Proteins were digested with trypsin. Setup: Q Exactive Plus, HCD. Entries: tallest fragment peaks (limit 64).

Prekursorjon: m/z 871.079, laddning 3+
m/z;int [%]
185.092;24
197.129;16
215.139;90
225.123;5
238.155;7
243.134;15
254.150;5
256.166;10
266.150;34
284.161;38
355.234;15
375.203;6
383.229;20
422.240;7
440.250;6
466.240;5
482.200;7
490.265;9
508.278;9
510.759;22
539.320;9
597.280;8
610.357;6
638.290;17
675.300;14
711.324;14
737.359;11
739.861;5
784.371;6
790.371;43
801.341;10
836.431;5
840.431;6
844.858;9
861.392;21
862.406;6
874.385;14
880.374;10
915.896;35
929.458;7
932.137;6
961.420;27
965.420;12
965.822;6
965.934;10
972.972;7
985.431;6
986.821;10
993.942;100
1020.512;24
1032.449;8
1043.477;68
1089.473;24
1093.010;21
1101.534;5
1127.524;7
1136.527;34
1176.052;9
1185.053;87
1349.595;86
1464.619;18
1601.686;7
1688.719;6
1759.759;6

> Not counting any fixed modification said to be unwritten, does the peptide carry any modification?
No.

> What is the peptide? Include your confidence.
EIPSVVGVAASHDPYGASYNMQYR
Confidence in the match: 0.99

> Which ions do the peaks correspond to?
185.092 = int(PS) | 215.139 = a(2) | 225.123 = b(2)-H2O | 243.134 = b(2) | 256.166 = int(VVG) | 266.150 = int(PSV-H2O) | 284.161 = int(PSV) | 355.234 = int(VVGV) | 383.229 = int(PSVV) | 440.250 = int(PSVVG) | 466.240 = y(3) | 508.278 = b(5)-H2O | 539.320 = int(PSVVGV) | 597.280 = y(4) | 675.300 = y(11)²⁺ | 711.324 = y(5) | 790.371 = y(22)³⁺ | 801.341 = y(13)²⁺ | 844.858 = y(14)²⁺ | 874.385 = y(6) | 880.374 = y(15)²⁺ | 915.896 = y(16)²⁺ | 961.420 = y(7) | 985.431 = y(18)-NH3²⁺ | 993.942 = y(18)²⁺ | 1032.449 = y(8) | 1043.477 = y(19)²⁺ | 1089.473 = y(9) | 1093.010 = y(20)²⁺ | 1127.524 = y(21)-H2O²⁺ | 1136.527 = y(21)²⁺ | 1176.052 = y(22)-H2O²⁺ | 1185.053 = y(22)²⁺ | 1349.595 = y(11) | 1464.619 = y(12) | 1601.686 = y(13) | 1688.719 = y(14) | 1759.759 = y(15)